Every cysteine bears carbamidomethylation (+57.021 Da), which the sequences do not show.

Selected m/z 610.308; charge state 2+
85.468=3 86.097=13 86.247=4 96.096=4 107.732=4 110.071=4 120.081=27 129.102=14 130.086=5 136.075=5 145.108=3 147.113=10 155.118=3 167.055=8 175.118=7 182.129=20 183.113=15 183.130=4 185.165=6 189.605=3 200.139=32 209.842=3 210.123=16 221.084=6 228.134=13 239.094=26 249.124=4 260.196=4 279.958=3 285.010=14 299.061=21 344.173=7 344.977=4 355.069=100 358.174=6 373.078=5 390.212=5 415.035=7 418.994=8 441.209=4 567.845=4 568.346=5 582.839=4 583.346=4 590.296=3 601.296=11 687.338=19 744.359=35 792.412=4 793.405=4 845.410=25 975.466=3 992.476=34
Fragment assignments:
175.118,y1 +R
390.212,y3 +NT
687.338,y6 +PAE
344.173,y6^2
744.359,y7 +G
845.410,y8 +T
992.476,y9 +F
228.134,b2 +QV
210.123,b2-18
358.174,b3-17
200.139,a2
601.296,prec-18^2
249.124,int(FT)
120.081,immonium F
Candidate: QVFTGPAENTR, probability 99%
Mods: none | Molecular formula: C52H82N16O18 | Monoisotopic mass: 1218.5993 Da | Matched intensity: 40% | Cleavages seen: 6 of 10 | Source protein: Eukaryotic translation initiation factor 3 subunit C (NIP1, A0A1L9UYV2) | Protein positions: 655-665 | Precursor neutral mass: 1218.601 Da

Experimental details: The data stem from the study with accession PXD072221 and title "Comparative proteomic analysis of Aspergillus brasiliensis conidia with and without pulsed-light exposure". Organism(s): Aspergillus brasiliensis CBS 101740. Sample details: strain: CBS 101740; material: conidia; treatment: pulsed light; dose: 1.24 J/cm2. Enzyme used for proteolysis: trypsin. The peptides were measured on Q Exactive HF.